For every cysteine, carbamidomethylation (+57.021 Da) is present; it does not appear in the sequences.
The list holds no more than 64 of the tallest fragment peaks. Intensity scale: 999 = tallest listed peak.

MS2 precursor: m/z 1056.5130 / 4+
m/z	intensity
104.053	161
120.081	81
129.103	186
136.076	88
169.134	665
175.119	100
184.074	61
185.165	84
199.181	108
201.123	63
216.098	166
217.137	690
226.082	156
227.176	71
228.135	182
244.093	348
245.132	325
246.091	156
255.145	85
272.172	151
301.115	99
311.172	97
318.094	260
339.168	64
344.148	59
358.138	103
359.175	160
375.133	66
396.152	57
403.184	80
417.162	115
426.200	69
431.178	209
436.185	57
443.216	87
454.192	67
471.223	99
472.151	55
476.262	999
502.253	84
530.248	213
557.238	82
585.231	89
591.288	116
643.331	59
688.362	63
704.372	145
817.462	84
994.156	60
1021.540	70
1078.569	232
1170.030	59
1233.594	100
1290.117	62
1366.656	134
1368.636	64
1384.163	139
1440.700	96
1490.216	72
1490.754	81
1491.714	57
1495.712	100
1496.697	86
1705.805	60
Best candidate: IMNEGGLVSDDIVIGMIKDELENNKECQGGFILDGFPR (good)
Mods: only the fixed ones
Calculated monoisotopic mass: 4222.0385 Da
Precursor mass error: -3.7 ppm
Matched intensity: 69%
Backbone bonds with an ion: 15 of 37
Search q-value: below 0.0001
Organism: Neurospora crassa
Precursor neutral mass: 4222.023 Da
Residues whose order the peaks leave open: I1-M2, E4-V13, G15-I17, K18-K25, C27-Q28, G30-F31, G35-F36
Ions assigned: y1 = 175.119 | y2 = 272.172 | y4 = 476.262 | y5 = 591.288 | y6 = 704.372 | y7 = 817.462 | y9 = 1021.540 | y10 = 1078.569 | y12 = 1366.656 | y13 = 1495.712 | y21++ = 1233.594 | y24++ = 1384.163 | y25++ = 1440.700 | b2 = 245.132 | b3 = 359.175 | y2-NH3 = 255.145 | b6-NH3 = 585.231 | a2 = 217.137 | int(IL-CO) = 199.181 | int(NE-CO) = 216.098 | int(NE-H2O) = 226.082 | int(IL) = 227.176 | int(GGL) = 228.135 | int(NE) = 244.093 | int(MN) = 246.091 | int(NEG) = 301.115 | int(SDD) = 318.094 | int(DDI) = 344.148 | int(ENN) = 358.138 | int(MNE) = 375.133 | int(VSDD) = 417.162 | int(SDDI) = 431.178 | int(DDIV) = 443.216 | int(LENN) = 471.223 | immonium M = 104.053 | immonium F = 120.081

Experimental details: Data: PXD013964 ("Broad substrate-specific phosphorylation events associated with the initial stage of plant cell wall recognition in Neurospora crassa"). The sample analysed here came from Neurospora crassa. Conditions of this sample: strain: FGSC 2489; genotype: wild type; medium: Vogel's salts, pre-grown on 2% sucrose; treatment: D-galacturonic acid + L-rhamnose; dose: 1 mM each; time: 2 minute. For digestion, trypsin was used. Spectrometer: Q Exactive.